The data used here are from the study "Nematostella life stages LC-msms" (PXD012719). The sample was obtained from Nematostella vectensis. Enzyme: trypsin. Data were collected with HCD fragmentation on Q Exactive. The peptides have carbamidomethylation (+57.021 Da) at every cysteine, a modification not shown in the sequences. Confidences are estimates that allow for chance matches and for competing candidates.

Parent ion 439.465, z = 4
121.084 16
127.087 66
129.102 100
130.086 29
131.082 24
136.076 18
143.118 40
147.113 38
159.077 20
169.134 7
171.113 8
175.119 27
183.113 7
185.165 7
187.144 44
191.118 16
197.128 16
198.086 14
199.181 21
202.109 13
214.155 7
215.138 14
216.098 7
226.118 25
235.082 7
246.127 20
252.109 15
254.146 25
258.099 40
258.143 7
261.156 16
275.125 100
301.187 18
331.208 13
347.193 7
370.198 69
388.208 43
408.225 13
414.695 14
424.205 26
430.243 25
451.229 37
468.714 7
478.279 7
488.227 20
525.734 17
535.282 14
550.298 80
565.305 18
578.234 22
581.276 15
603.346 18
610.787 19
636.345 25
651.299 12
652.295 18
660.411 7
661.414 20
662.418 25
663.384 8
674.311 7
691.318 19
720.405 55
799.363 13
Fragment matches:
| m/z | ion |
|---|---|
| 129.102 | y1-18 |
| 130.086 | y1-17 |
| 131.082 | y2(2+) |
| 147.113 | y1 |
| 261.156 | y2 |
| 275.125 | b2 |
| 370.198 | b3-18 |
| 388.208 | b3 |
| 408.225 | y3 |
| 468.714 | y7(2+) |
| 525.734 | y8(2+) |
| 535.282 | b4 |
| 610.787 | y10(2+) |
| 652.295 | y5 |
| 674.311 | b11(2+) |
| 799.363 | y6 |
Possible identities:
1. HHIFAVNHFEDFNK 0.99
Elemental formula: C82H111N23O21 | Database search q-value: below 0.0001 | From protein: RRM domain-containing protein (NEMVEDRAFT_v1g113484, A7SCN6) | Protein's organism: Nematostella vectensis | Precursor neutral mass: 1753.831 Da | Residues whose order the peaks leave open: A5-V6, E10-D11